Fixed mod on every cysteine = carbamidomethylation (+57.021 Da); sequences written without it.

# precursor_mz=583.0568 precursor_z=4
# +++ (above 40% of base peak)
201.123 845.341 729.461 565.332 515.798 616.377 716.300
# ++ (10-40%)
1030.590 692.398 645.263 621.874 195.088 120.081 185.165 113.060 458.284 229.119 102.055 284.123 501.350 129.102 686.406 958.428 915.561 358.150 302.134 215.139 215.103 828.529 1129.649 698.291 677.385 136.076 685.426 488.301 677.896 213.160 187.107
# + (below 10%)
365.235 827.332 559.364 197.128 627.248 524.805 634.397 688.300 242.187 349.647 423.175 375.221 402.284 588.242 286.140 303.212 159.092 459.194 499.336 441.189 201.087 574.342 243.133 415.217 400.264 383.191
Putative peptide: (carb)-AKGHYTEGAELVDSVLDVVRK
Estimated confidence: 90%
Not ruled out: none
Chemical formula: C101H165N29O34 | Monoisotopic mass: 2328.2074 Da | Bonds covered: 11 of 20 | Residues whose order the peaks leave open: A1-A9, R20-K21
Fragment assignments: immonium E at 102.055, y1-H2O at 129.102, immonium Y at 136.076, int(VDS-H2O) at 284.123, int(VDS) at 302.134, y2 at 303.212, int(GHY) at 358.150, y6^2 at 365.235, y3 at 402.284, int(LVDS) at 415.217, y8^2 at 458.284, int(GHYT) at 459.194, y4 at 501.350, y9^2 at 515.798, y10^2 at 565.332, y5 at 616.377, y11^2 at 621.874, y12-H2O^2 at 677.385, y6 at 729.461, y7 at 828.529, y8 at 915.561, b9 at 958.428, y9 at 1030.590, y10 at 1129.649

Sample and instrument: The sample was sourced from Homo sapiens. Sample details: material: FFPE prostate tissue; extract: whole cell protein extract; method: super-SILAC spike-in, SAX fractionation, Q Exactive. Fragmentation was done with HCD.